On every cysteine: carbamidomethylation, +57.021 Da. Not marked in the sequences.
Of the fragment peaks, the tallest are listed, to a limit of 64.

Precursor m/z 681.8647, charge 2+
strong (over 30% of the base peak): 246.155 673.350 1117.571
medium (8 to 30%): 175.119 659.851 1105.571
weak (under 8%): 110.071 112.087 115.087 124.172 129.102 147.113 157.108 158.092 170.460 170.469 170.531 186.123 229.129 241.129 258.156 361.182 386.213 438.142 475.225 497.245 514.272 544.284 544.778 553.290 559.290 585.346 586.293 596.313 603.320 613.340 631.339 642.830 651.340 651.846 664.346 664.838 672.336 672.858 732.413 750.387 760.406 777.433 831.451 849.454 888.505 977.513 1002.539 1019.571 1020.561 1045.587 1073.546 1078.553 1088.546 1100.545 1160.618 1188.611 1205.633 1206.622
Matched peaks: immonium R-NH3 at 112.09; y1-H2O at 157.11; y1-NH3 at 158.09; y1 at 175.12; y2-NH3 at 229.13; b2-NH3 at 241.13; y2 at 246.16; b2 at 258.16; y3 at 361.18; b3 at 386.21; y4 at 475.23; b4-NH3 at 497.25; b4 at 514.27; y9-H2O²⁺ at 544.28; y9-NH3²⁺ at 544.78; y9²⁺ at 553.29; b9²⁺ at 559.29; a5 at 585.35; y5-NH3 at 586.29; b5-NH3 at 596.31; y5 at 603.32; b5 at 613.34; y10²⁺ at 631.34; prec-H2O²⁺ at 672.86; prec-NH3²⁺ at 673.35; a6 at 732.41; y6 at 750.39; b6 at 760.41; y7-H2O at 831.45; y7 at 849.45; b7 at 888.51; y8 at 977.51; b8 at 1002.54; y9-NH3 at 1088.55; b9-NH3 at 1100.55; y9 at 1105.57; b9 at 1117.57; a10 at 1160.62; b10 at 1188.61
Sequence: TRQQVFKNDAR
Posterior probability: 0.99
Formula: C57H95N21O18; Calculated monoisotopic mass: 1361.7164 Da; Mass error: -1.1 ppm; Bonds covered: 10 of 10; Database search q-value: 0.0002; Species: Homo sapiens; Measured neutral mass: 1361.715 Da; Residues the ladder does not order: none

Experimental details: The sample originates from Homo sapiens. The sample: material: right atrium biopsy; clinical group: mitral valve regurgitation; fraction: 11. The peptides result from digestion with trypsin. Mass spectrometer: Q Exactive. Fragmentation method: HCD.